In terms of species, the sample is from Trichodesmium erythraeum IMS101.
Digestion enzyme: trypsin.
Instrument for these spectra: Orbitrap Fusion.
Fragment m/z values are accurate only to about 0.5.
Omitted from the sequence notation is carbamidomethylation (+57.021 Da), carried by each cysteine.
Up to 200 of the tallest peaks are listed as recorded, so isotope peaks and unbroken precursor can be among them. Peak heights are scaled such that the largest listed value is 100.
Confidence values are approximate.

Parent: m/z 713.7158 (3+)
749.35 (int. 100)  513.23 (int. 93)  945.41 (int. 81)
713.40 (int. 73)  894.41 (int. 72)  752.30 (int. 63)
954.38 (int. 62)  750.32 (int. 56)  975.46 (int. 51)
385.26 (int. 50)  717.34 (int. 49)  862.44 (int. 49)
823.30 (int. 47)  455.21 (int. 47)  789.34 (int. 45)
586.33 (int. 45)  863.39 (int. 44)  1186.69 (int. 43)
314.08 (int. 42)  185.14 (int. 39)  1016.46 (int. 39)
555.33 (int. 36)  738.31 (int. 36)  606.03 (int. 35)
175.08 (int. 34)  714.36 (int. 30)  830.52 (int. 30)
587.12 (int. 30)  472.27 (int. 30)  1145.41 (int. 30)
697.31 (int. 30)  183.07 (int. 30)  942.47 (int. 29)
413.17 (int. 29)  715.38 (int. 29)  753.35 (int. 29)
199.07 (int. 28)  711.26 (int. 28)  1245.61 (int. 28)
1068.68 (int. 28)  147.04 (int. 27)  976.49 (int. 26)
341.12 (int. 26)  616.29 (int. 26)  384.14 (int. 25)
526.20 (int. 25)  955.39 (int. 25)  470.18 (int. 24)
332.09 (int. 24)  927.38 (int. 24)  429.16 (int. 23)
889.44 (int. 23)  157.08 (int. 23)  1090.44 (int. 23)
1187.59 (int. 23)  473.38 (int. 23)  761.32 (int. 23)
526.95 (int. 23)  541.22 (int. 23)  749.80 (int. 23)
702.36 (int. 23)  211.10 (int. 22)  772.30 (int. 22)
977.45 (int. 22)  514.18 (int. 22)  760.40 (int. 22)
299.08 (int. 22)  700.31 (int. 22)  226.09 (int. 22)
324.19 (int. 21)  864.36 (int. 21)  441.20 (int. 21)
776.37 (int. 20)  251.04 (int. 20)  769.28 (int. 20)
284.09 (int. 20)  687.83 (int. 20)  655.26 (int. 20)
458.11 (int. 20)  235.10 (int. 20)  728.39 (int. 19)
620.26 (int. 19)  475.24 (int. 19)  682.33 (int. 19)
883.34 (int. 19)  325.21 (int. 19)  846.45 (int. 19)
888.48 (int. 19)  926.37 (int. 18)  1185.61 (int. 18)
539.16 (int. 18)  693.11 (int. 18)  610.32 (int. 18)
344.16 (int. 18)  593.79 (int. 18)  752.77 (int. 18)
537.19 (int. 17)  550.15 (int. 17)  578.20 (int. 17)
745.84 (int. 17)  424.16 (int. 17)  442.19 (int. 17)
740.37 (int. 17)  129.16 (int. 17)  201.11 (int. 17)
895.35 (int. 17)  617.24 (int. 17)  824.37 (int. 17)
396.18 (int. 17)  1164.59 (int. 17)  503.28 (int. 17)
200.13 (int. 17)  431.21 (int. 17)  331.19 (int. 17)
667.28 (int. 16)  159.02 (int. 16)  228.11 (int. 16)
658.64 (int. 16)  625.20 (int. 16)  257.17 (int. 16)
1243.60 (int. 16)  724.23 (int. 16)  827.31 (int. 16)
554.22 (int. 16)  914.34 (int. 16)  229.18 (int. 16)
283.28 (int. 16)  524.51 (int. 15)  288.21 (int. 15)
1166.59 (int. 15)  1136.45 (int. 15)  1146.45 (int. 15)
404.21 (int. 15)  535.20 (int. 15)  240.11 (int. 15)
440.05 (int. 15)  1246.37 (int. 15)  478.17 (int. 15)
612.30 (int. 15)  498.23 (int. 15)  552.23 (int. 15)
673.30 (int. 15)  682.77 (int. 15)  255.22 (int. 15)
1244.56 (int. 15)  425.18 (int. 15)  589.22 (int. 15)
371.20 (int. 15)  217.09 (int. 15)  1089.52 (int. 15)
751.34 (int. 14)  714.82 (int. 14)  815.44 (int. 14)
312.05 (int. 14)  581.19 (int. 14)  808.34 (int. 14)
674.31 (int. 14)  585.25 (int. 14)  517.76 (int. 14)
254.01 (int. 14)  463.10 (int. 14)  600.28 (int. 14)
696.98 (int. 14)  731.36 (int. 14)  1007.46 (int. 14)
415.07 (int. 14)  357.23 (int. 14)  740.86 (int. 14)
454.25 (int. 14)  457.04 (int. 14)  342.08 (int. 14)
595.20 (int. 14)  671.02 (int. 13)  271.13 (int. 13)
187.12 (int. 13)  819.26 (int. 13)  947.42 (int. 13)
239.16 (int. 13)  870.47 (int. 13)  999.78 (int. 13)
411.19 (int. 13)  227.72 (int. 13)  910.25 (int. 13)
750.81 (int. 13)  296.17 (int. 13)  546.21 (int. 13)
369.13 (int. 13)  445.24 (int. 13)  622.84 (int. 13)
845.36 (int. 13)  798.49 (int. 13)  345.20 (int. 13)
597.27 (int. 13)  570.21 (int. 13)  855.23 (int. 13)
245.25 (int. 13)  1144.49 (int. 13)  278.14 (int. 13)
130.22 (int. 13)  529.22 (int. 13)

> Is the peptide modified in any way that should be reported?
The answer is no.

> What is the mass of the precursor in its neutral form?
Taking the proton mass 1.00728 off the m/z and then multiplying by 3 gives 2138.126 Da.

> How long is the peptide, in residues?
Length: 18 residues.

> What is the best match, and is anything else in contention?
RNNQPQSEPILLYNPSLR
How sure: firm, 99%
Lower-ranked matches: none close

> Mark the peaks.
157.08 (y_1-H2O+), 175.08 (y_1+), 271.13 (b_2+), 288.21 (y_2+), 357.23 (y_3-H2O+ or a_3+), 385.26 (b_3+), 472.27 (y_4+), 513.23 (b_4+), 514.18 (b_4+ M+1), 526.20 (b_9++), 586.33 (y_5+), 610.32 (b_5+), 738.31 (b_6+), 749.35 (y_6+), 808.34 (b_7-NH3+), 862.44 (y_7+), 954.38 (b_8+), 955.39 (b_8+ M+1), 975.46 (y_8+), 976.49 (y_8+ M+1), 1164.59 (b_10+), 1185.61 (y_10+)

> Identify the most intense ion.
That's y_6+ at m/z 749.35, in other words the last 6 residues (YNPSLR), charge 1+.

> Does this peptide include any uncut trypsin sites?
1 missed: after R1.

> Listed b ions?
b2, b3, b4, b5, b6, b8, b9 and b10.

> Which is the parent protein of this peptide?
DUF3134 domain-containing protein (Tery_4590, Q10W08), residues 257 to 274.